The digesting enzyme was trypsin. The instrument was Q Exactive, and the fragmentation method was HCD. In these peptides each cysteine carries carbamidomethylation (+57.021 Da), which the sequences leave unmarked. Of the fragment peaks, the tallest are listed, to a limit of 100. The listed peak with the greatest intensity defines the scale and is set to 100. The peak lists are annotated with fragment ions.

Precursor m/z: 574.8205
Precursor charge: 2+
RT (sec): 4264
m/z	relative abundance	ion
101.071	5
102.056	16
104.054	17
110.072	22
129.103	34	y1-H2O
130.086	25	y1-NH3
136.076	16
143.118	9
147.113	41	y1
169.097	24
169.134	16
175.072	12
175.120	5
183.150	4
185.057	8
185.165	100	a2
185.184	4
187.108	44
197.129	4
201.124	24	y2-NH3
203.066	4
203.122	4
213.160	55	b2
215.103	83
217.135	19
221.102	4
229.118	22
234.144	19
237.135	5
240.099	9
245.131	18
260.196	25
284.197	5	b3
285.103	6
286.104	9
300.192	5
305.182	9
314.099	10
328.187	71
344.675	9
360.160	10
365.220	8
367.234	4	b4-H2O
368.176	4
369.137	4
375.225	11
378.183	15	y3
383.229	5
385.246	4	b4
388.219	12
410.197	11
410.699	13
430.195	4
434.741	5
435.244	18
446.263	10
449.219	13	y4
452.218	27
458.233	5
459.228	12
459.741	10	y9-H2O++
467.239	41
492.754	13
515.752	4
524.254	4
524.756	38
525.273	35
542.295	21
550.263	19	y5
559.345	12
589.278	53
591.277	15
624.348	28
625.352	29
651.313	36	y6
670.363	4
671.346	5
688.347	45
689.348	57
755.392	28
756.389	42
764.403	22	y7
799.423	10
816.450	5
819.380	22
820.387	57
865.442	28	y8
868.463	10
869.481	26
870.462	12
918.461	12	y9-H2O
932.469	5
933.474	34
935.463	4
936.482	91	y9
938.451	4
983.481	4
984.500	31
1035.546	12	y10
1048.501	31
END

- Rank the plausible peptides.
  IVATLTTACAK, probability 99%